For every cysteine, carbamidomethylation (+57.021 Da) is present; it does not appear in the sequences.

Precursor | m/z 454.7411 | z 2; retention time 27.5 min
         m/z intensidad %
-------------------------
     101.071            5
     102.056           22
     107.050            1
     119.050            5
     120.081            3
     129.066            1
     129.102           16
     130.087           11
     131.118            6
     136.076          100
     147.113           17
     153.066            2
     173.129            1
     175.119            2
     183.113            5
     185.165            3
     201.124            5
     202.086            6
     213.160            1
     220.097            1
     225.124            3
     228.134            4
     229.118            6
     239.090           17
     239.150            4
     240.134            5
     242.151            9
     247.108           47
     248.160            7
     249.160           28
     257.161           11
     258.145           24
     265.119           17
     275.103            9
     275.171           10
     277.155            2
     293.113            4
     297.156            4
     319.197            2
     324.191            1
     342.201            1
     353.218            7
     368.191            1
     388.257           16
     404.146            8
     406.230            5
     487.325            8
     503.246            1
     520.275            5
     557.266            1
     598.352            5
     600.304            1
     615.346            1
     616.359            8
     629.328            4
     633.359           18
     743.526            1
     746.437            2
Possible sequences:
  EYEVLQK 0.99
Calculated mass: 907.4651 Da; Error: +2.8 ppm; Share of listed intensity explained: 59%; Backbone bonds with an ion: 5 of 6
Interpreted peaks: 101.071 (imm(Q)), 102.056 (a1), 129.102 (y1-H2O), 130.087 (y1-NH3), 136.076 (imm(Y)), 147.113 (y1), 185.165 (internal-VL-CO), 201.124 (internal-EV-CO), 213.160 (internal-VL), 229.118 (internal-EV), 242.151 (internal-LQ), 257.161 (y2-H2O), 258.145 (y2-NH3), 265.119 (a2), 275.103 (b2-H2O), 275.171 (y2), 293.113 (b2), 324.191 (internal-EVL-H2O), 342.201 (internal-EVL), 388.257 (y3), 404.146 (b3-H2O), 487.325 (y4), 598.352 (y5-H2O)
Probably co-isolated: YILNSATK, 2+, precursor 455.26. Ions: 248.160 (y2), 277.155 (b2), 319.197 (y3), 406.230 (y4), 520.275 (y5), 633.359 (y6), 746.437 (y7)

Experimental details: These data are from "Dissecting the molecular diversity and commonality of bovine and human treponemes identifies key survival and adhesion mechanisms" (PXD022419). Conditions of this sample: organism: Treponema pedis; material: cell pellet. The protein sample was treated with trypsin for digestion. Analysis was carried out on Q Exactive.